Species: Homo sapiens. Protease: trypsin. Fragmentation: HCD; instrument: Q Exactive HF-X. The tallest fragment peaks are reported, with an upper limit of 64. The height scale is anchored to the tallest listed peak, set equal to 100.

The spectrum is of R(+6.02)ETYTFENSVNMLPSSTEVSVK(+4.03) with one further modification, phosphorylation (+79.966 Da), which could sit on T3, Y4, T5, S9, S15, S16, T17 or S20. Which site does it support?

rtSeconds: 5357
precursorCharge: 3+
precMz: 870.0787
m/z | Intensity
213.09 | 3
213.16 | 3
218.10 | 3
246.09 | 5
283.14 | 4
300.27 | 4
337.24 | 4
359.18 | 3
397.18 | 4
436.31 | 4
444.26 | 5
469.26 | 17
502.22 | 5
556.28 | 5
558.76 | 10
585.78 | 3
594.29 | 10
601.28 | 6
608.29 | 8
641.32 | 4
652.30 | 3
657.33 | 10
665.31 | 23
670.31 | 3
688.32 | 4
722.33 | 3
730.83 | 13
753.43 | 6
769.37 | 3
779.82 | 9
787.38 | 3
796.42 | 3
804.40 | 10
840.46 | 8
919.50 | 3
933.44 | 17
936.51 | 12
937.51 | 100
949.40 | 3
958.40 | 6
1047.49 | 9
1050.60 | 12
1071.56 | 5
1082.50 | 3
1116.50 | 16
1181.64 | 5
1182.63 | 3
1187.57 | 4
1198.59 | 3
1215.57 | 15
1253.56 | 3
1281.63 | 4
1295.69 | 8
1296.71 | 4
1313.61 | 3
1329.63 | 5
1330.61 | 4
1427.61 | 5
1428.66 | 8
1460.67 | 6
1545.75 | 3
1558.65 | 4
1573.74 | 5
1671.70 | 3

S9 is the modified position, so the peptide reads R(+6.02)ETYTFENS(+79.97)VNMLPSSTEVSVK(+4.03). Localization to S9 is in line with b5+ at 657.33, b6+ at 804.40 and b7+ at 933.44; localization to T5 is not. The ions b5+ at 657.33, b6+ at 804.40 and b7+ at 933.44 fit S9 and not Y4. Judged by b5+ at 657.33, b6+ at 804.40 and b7+ at 933.44, the fit is to S9 and not to T3.

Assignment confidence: confident, 99%
Assignments:
- internal NM-CO, 218.10
- internal NM, 246.09
- y3+, 337.24
- internal NML, 359.18
- y4+, 436.31
- y9++, 469.26
- internal PSSTE, 502.22
- b4+, 556.28
- b9-H3PO4++, 558.76
- internal PSSTEV, 601.28
- b10-H3PO4++, 608.29
- b5+, 657.33
- b11-H3PO4++, 665.31
- b12-H3PO4++, 730.83
- y7+, 753.43
- b12++, 779.82
- b6-NH3+, 787.38
- b6+, 804.40
- y8+, 840.46
- y9-H2O+, 919.50
- b7+, 933.44
- y9+, 937.51
- b8+, 1047.49
- y10+, 1050.60
- b9-H3PO4+, 1116.50
- y11+, 1181.64
- b10-H3PO4+, 1215.57
- y12+, 1295.69
- b11-H3PO4+, 1329.63
- b11+, 1427.61
- b12-H3PO4+, 1460.67
- b12+, 1558.65
- b13-H3PO4+, 1573.74
- b13+, 1671.70